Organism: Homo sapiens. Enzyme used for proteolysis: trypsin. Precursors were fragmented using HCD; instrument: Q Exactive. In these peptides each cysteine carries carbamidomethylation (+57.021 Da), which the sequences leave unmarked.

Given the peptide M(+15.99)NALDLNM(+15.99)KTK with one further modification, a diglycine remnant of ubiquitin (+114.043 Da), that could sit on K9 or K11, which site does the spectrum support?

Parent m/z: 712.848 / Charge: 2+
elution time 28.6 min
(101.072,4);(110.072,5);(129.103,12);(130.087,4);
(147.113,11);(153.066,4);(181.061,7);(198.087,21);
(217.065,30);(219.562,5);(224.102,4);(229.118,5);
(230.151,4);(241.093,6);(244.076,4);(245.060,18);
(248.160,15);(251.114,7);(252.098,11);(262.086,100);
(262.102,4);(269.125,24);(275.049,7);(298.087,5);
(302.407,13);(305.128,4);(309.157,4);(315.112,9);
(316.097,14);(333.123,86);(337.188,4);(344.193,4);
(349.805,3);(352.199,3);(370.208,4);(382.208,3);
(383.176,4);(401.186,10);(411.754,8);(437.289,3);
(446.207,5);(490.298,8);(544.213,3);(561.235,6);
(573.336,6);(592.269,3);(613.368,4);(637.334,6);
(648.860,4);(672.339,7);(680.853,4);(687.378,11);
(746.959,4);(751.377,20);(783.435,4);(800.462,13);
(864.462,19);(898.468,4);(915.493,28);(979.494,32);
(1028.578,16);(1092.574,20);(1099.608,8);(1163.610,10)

A modification at K9 accounts for y1 at 147.113 and y2 at 248.160, whereas one at K11 does not. The modification is on K9: M(+15.99)NALDLNM(+15.99)K(+114.04)TK.

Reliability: secure
Assignments:
129.103	y1-18
130.087	y1-17
147.113	y1
198.087	b2-64
229.118	internal-LD
230.151	y2-18
244.076	b2-18
245.060	b2-17
248.160	y2
262.086	b2
269.125	b3-64
305.128	a3
315.112	b3-18
316.097	b3-17
333.123	b3
344.193	internal-K(+114.04)T
382.208	b4-64
446.207	b4
490.298	y3
544.213	b5-17
561.235	b5
573.336	y4-64
637.334	y4
680.853	precursor-64^2
687.378	y5-64
751.377	y5
800.462	y6-64
864.462	y6
915.493	y7-64
979.494	y7
1028.578	y8-64
1092.574	y8
1099.608	y9-64
1163.610	y9